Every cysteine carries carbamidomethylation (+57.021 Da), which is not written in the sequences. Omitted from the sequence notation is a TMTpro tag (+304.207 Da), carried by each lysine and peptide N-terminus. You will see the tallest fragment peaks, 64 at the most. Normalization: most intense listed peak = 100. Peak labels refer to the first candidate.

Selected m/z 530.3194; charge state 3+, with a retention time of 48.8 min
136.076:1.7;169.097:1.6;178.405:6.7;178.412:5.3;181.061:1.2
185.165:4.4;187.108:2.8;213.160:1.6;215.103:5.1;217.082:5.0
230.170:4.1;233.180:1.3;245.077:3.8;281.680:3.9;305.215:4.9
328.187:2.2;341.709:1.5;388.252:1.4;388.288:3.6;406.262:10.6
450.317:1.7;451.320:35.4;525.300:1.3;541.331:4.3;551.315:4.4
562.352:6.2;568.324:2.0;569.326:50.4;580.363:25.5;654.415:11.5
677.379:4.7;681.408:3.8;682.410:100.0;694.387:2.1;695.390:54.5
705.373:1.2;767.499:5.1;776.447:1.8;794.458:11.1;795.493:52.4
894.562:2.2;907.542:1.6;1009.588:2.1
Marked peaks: [(451.320, "y1 +K"), (580.363, "y2 +E"), (695.390, "y3 +D"), (794.458, "y4 +V"), (907.542, "y5 +L"), (406.262, "b1 +T"), (569.326, "b2 +Y"), (682.410, "b3 +L"), (795.493, "b4 +L"), (894.562, "b5 +V"), (1009.588, "b6 +D"), (562.352, "y2-H2O"), (281.680, "y2-H2O++"), (677.379, "y3-H2O"), (776.447, "y4-H2O"), (551.315, "b2-H2O"), (541.331, "a2"), (654.415, "a3"), (767.499, "a4"), (185.165, "internal LV-CO"), (187.108, "internal VD-CO"), (213.160, "internal LV"), (215.103, "internal VD"), (217.082, "internal DE-CO"), (245.077, "internal DE"), (328.187, "internal LVD"), (136.076, "immonium Y"), (305.215, "tag ion")]
Call: TYLLVDEK [0.99]
Mass error: -0.3 ppm
From protein: Exportin-4 (XPO4, Q9C0E2)
Position in protein: 648-655
Species: Homo sapiens
Residues whose order the peaks leave open: none

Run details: The analysed material came from Homo sapiens. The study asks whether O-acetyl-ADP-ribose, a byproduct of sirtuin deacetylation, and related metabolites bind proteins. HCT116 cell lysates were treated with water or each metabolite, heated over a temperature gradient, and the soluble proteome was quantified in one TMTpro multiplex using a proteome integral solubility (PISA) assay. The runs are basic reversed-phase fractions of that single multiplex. Experimental condition: strain: HCT116; material: cell lysate; extract: soluble fraction after 48-58 °C heat gradient; multiplexed treatments: water control, O-acetyl-ADP-ribose, ADP-ribose, nicotinamide, NAD, AMP (1 mM each). Peptides were generated by digestion with trypsin. Setup: Orbitrap Fusion Lumos, HCD.